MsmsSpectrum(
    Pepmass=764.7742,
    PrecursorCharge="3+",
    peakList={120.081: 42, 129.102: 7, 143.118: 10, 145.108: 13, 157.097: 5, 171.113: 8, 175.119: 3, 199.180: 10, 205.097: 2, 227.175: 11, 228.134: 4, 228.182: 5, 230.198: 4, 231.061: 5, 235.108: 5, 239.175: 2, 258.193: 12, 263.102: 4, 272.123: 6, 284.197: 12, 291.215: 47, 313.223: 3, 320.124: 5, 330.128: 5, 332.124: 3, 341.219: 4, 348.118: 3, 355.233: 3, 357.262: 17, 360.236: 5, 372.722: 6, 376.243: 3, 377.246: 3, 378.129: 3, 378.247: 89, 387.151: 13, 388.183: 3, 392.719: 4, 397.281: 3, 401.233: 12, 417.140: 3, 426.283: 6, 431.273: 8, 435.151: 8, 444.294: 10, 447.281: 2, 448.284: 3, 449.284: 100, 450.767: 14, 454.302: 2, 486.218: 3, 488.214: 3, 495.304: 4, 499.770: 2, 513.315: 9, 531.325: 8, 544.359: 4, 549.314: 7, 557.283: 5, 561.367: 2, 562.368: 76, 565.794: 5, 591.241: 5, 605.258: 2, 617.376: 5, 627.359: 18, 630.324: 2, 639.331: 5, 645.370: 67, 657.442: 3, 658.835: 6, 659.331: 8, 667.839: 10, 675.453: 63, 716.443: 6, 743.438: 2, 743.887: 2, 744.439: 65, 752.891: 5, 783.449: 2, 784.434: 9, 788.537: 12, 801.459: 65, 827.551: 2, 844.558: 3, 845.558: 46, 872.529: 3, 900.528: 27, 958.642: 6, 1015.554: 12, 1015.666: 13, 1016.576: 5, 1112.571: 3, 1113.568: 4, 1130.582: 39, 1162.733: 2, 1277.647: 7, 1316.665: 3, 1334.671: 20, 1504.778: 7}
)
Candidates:
- [+144.1021]-IVSSNVGVDDFGLGILLASK[+144.1021] (99%)
Modifications: an iTRAQ 4-plex tag on the N-terminus and an iTRAQ 4-plex tag on K20; Molecular formula: C98[13C]6H174N24[15N]2O31; Monoisotopic mass: 2291.2980 Da; Precursor error: +1.2 ppm; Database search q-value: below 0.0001; Neutral mass: 2291.301 Da; Order taken from the database: none
Peak identities:
mz,ion
120.081,F immonium
129.102,int VG-CO
143.118,int GL-CO
145.108,whole tag
157.097,int VG
171.113,int GL
199.180,int IL-CO
205.097,int FG
227.175,int IL
228.134,int GLG
230.198,a1
231.061,int DD
235.108,int DF-CO
258.193,b1
263.102,int DF
272.123,int GVD
284.197,int LGI
291.215,y1
320.124,int DFG
330.128,int VDD
341.219,int GLGI
357.262,b2
360.236,y2-H2O
378.129,int DDF
378.247,y2
387.151,int GVDD
388.183,int VSSN
397.281,int LGIL
426.283,b3-H2O
431.273,y3-H2O
435.151,int DDFG
444.294,b3
449.284,y3
513.315,b4-H2O
531.325,b4
544.359,y4-H2O
562.368,y4
617.376,a5
627.359,b5-H2O
645.370,b5
657.442,y5-H2O
675.453,y5
716.443,a6
744.439,b6
783.449,b7-H2O
784.434,b7-NH3
788.537,y6
801.459,b7
827.551,y7-H2O
845.558,y7
872.529,a8
900.528,b8
958.642,y8
1015.554,b9
1015.666,y9
1112.571,b10-H2O
1130.582,b10
1162.733,y10
1277.647,b11
1316.665,b12-H2O
1334.671,b12
1504.778,b14

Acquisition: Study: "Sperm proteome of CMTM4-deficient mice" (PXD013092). Sampled organism(s): Mus musculus. Conditions of this sample: material: sperm; itraq mix: Cmtm4 knockout and wild type. Proteins were subjected to digestion with trypsin. These spectra were measured on Q Exactive.